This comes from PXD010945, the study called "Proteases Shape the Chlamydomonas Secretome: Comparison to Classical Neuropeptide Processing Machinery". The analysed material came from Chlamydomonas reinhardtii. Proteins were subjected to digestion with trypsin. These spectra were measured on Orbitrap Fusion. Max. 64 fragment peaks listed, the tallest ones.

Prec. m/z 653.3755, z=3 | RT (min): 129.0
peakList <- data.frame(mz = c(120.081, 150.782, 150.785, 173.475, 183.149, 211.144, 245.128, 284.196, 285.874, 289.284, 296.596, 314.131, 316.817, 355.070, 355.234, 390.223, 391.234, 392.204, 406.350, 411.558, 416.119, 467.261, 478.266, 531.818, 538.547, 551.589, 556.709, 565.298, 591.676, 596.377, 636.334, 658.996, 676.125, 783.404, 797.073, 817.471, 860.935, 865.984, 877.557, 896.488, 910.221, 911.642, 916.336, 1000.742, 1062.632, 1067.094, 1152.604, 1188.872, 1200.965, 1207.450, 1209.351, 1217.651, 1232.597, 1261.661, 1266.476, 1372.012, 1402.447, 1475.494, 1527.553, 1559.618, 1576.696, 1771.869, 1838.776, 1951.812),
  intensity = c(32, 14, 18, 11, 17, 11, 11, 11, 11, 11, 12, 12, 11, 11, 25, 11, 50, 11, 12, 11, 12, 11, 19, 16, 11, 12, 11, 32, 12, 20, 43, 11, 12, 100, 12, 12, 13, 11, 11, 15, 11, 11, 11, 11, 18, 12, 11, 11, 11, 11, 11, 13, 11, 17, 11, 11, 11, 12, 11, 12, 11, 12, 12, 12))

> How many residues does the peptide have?
It has 19 residues.

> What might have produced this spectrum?
#1 IGLALQPIANALFASSPFK: very high

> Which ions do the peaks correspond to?
783.40 [y7], 391.23 [y3], 636.33 [y6], 120.08 [immonium F], 565.30 [y5], 355.23 [b4], 596.38 [b6], 478.27 [y4], 1062.63 [b11], 183.15 [PI-CO internal], 896.49 [y8], 877.56 [b9], 284.20 [b3], 1152.60 [y11], 211.14 [PI internal], 392.20 [y7²⁺], 467.26 [PIANA internal], 245.13 [PF internal]

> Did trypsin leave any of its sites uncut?
The peptide contains none.

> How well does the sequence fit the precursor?
By calculation the m/z is 653.3752, which means an error of +0.5 ppm.